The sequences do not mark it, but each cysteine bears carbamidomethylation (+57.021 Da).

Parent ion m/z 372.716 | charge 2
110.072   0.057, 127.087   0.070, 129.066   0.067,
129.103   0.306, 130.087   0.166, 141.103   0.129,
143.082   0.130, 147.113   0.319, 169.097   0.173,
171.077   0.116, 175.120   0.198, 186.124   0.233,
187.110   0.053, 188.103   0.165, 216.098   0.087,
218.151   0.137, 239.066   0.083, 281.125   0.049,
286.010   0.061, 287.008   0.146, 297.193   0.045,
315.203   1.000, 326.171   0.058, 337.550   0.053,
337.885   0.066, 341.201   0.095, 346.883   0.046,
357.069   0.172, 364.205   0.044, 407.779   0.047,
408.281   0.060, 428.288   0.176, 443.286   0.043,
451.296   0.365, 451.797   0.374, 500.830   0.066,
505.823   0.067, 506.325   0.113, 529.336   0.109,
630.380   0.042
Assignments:
129.103,y1-H2O
130.087,y1-NH3
147.113,y1
188.103,a2
216.098,b2
218.151,y2
297.193,y3-H2O
315.203,y3
364.205,precursor-NH3(2+)
428.288,y4
529.336,y5
630.380,y6
Top hit: NTTIPAK
Match confidence: very high, 99%
Elemental formula: C32H57N9O11
Monoisotopic mass: 743.4178 Da
Bond coverage: 6 of 6
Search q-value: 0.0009
Order not fixed by the main ion series: none

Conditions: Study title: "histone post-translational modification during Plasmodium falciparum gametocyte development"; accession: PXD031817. The sample analysed here came from Plasmodium falciparum 3D7. Conditions of this sample: strain: 3D7; material: gametocytes; extract: acid-extracted histones, in-gel digest. Proteins were digested with trypsin. Spectra were acquired on Q Exactive Plus.